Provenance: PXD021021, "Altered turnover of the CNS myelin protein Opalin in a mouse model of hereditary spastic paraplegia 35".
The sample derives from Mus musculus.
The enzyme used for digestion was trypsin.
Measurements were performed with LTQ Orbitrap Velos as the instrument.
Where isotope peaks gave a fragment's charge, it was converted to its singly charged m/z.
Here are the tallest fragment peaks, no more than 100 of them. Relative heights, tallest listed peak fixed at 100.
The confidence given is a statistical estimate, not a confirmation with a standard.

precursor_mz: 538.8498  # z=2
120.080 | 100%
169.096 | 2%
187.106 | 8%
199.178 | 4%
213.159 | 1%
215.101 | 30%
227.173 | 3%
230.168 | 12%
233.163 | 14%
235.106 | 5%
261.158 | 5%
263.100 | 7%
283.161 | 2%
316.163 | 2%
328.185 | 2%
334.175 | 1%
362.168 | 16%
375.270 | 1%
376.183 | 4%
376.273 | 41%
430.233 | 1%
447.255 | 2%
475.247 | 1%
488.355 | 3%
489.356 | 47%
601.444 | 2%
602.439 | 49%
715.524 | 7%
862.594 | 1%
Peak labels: 376.273 [y1 +K[TMT6plex]]; 489.356 [y2 +L]; 602.439 [y3 +L]; 715.524 [y4 +I]; 862.594 [y5 +F]; 215.101 [b2 +VD]; 362.168 [b3 +F]; 475.247 [b4 +I]; 187.106 [a2]; 334.175 [a3]; 447.255 [a4]; 199.178 [int. IL-28]; 227.173 [int. IL]; 233.163 [int. FI-28]; 235.106 [int. DF-28]; 261.158 [int. FI]; 263.100 [int. DF]; 376.183 [int. DFI]; 120.080 [imm F]; 230.168 [tag ion]
Assignment: VDFILLK[TMT6plex]
Match probability: 98%
Elemental formula: C50[13C]4H90N9[15N]O12
Calculated monoisotopic mass: 1075.6844 Da
Bonds covered: 5 of 6
Observed mass: 1075.685 Da